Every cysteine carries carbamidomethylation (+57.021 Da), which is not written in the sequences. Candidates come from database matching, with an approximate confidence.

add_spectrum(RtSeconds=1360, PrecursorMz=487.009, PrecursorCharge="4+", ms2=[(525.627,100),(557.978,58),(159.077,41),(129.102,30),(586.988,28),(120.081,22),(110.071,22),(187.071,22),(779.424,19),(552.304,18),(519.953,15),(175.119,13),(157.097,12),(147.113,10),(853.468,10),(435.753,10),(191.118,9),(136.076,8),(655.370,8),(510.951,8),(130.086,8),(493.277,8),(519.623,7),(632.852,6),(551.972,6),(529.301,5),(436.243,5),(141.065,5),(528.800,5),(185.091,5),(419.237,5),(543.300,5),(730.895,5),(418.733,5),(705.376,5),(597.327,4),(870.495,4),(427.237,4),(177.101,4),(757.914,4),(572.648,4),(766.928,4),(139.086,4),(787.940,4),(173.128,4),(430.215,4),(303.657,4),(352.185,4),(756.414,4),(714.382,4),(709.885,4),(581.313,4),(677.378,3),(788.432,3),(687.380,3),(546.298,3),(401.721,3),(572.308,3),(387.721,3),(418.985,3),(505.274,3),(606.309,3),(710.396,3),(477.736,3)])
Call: DASPPGRAHSVPTPRPFR
Conf.: very high, 99%
Close rivals: none found
Formula: C85H133N29O24
Calculated mass: 1944.0078 Da
Residues whose order the peaks leave open: D1-A2, G6-R7, S10-V11, P12-R15, P16-F17
Fragment annotation:
m/z 175.12: y(1) +R
m/z 419.24: y(3) +PF
m/z 870.50: y(7)
m/z 435.75: y(7)++
m/z 528.80: y(9)++ +SV
m/z 597.33: y(10)++ +H
m/z 632.85: y(11)++ +A
m/z 493.28: y(13)+++ +GR
m/z 787.94: y(14)++ +P
m/z 525.63: y(14)+++
m/z 557.98: y(15)+++ +P
m/z 418.73: y(15)++++
m/z 586.99: y(16)+++ +S
m/z 187.07: b(2) +DA
m/z 655.37: y(5)-NH3
m/z 756.41: y(6)-NH3
m/z 853.47: y(7)-NH3
m/z 427.24: y(7)-NH3++
m/z 730.90: y(13)-NH3++
m/z 779.42: y(14)-NH3++
m/z 159.08: a(2)
m/z 157.10: int(SP-CO)
m/z 185.09: int(SP)
m/z 606.31: int(PGRAHS)
m/z 110.07: H immonium
m/z 120.08: F immonium
m/z 418.99: y(15)++++ 13C
m/z 529.30: y(9)++ 13C

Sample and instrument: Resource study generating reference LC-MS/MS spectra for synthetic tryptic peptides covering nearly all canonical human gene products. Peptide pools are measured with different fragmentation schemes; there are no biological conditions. Sample details: run type: standard. Fragmentation type: HCD. The peptides are synthetic standards.